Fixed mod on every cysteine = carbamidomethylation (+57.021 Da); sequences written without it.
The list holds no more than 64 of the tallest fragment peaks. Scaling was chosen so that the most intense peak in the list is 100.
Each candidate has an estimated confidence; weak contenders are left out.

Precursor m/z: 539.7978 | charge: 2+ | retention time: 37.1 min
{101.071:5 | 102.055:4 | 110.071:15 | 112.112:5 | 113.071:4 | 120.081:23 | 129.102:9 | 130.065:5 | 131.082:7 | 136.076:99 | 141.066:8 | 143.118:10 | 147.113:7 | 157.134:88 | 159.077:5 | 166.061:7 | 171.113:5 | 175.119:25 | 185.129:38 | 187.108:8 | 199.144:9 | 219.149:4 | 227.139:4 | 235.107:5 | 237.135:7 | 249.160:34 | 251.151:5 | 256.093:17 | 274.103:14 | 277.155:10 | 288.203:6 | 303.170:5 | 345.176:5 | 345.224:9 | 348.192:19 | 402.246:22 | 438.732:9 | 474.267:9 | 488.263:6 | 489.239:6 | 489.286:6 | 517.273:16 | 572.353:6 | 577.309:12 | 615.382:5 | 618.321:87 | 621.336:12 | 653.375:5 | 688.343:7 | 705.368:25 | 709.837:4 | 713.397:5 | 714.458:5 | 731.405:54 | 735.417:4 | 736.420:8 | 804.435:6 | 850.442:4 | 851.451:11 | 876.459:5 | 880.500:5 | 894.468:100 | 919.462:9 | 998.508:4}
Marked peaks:
m/z 175.119: y(1)
m/z 402.246: y(3)
m/z 517.273: y(4)
m/z 618.321: y(5)
m/z 731.405: y(6)
m/z 894.468: y(7)
m/z 185.129: b(2)
m/z 348.192: b(3)
m/z 713.397: y(6)-H2O
m/z 876.459: y(7)-H2O
m/z 438.732: y(7)-H2O++
m/z 157.134: a(2)
m/z 249.160: internal-IY-CO
m/z 277.155: internal-IY
m/z 136.076: Imm-Y
ID: AIYLTDLNR (firm, 99%)
Mods: none
Calculated mass: 1077.5819 Da
Share of listed intensity explained: 62%
Bonds covered: 6 of 8
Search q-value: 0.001
Measured neutral mass: 1077.581 Da

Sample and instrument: Digestion protease: trypsin. The peptide ions were fragmented by HCD; the mass spectrometer was Orbitrap Exploris 480.